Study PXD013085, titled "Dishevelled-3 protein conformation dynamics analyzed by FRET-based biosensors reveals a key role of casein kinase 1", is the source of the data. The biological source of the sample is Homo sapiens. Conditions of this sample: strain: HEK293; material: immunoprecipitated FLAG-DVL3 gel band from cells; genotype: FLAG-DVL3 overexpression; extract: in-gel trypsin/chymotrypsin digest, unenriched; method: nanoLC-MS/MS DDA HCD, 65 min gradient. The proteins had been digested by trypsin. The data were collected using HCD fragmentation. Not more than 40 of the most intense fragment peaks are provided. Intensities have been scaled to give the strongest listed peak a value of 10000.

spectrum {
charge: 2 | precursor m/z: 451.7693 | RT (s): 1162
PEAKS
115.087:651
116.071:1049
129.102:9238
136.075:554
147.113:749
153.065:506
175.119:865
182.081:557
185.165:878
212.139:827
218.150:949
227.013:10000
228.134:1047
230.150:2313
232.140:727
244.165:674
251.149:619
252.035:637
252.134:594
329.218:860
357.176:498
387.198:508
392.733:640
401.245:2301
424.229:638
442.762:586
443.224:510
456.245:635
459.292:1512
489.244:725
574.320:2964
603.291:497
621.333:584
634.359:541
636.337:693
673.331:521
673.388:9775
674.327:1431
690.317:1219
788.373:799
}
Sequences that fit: {"TKVDLQAK": "99%"}
Precursor error: +0.8 ppm | Explained intensity: 55% | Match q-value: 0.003 | Protein: Keratin, type II cytoskeletal 1 (KRT1, P04264) | Location: 297-304 | Protein's organism: Homo sapiens | Observed mass: 901.524 Da | Order not fixed by the main ion series: L5-Q6
Ion assignments: [(673.39, "y6"), (129.10, "y1-H2O"), (574.32, "y5"), (230.15, "b2"), (401.25, "y7^2"), (459.29, "y4"), (218.15, "y2"), (329.22, "b3"), (212.14, "b2-H2O"), (147.11, "y1"), (392.73, "y7-NH3^2"), (456.25, "int VDLQ"), (442.76, "prec-H2O^2"), (357.18, "int DLQ")]